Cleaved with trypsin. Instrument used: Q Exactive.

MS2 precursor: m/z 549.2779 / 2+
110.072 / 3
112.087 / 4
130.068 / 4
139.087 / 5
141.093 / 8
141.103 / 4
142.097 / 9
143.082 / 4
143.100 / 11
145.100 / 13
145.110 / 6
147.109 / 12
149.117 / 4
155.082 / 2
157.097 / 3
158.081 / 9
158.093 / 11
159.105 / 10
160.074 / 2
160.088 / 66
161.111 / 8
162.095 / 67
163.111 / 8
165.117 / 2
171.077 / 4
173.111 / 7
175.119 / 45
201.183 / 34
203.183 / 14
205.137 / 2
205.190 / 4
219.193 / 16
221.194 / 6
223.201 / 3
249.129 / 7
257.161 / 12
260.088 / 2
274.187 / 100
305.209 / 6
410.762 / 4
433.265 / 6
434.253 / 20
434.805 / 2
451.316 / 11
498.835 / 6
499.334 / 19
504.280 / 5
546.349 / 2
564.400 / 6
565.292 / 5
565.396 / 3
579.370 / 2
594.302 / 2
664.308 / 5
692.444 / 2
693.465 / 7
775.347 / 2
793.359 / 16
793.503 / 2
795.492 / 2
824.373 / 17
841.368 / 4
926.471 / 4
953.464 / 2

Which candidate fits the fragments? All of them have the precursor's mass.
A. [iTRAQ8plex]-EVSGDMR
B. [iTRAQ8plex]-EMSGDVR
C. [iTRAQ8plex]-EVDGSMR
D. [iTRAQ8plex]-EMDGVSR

Candidate B: [iTRAQ8plex]-EMSGDVR. b and y ions matched to peaks: 3 for A, 6 for B, 3 for C and 4 for D.

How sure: fairly confident
Fragment annotation: 175.12 [y1]; 274.19 [y2]; 664.31 [y6]; 434.25 [b1]; 565.29 [b2]; 824.37 [b5]; 158.09 [y1-NH3]; 257.16 [y2-NH3]; 260.09 [SGD internal]; 112.09 [Imm-R-NH3]